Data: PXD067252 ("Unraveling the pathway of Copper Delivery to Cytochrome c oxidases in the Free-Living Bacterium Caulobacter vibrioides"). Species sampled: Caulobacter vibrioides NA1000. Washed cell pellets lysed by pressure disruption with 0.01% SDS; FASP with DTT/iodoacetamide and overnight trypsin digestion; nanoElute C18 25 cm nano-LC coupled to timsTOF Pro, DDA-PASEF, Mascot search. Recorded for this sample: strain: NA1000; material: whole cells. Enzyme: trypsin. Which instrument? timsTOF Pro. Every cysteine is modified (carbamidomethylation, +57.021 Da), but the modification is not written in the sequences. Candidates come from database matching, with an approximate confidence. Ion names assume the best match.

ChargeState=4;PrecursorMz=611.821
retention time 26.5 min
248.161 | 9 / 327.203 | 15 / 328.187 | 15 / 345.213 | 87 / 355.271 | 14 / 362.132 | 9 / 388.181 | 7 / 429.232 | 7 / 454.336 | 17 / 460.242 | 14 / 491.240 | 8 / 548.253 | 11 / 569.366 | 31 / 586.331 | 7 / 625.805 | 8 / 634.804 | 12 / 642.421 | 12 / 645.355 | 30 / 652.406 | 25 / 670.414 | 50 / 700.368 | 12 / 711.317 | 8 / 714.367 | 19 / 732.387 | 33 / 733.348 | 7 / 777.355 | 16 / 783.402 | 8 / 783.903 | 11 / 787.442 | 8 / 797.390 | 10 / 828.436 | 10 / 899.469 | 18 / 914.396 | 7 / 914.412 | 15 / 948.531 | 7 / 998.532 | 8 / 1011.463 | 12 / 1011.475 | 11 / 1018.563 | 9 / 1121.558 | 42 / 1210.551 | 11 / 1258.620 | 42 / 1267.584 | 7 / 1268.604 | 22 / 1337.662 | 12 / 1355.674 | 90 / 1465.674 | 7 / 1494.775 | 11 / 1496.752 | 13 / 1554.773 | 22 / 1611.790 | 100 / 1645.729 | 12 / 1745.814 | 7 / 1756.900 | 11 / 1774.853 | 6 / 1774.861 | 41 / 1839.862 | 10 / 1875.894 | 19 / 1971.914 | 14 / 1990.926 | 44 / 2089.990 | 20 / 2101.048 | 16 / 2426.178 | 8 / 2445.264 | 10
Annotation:
mz,ion
248.161,y_2
327.203,y_3-H2O
328.187,y_3-NH3
345.213,y_3
355.271,b_3
388.181,SGKD internal
429.232,IVDT internal
454.336,b_4
460.242,y_4
569.366,b_5
642.421,a_6
645.355,y_6
652.406,b_6-H2O
670.414,b_6
732.387,y_7
783.402,b_17++
783.903,b_17++ iso1
797.390,y_18-H2O++
1018.563,b_10
1121.558,y_12
1258.620,y_13
1337.662,y_14-H2O
1355.674,y_14
1494.775,b_16
1554.773,y_17
1611.790,y_18
1774.853,y_19
1875.894,y_20
1990.926,y_21
2089.990,y_22
Best candidate: KIIVDTYGGAAPHGGGAFSGKDPTK
Probability: 0.99
Chemical formula: C109H170N30O34
Calculated monoisotopic mass: 2443.2496 Da
Precursor neutral mass: 2443.255 Da
Order not fixed by the main ion series: K1-I3, G9-A10, G20-K21, T24-K25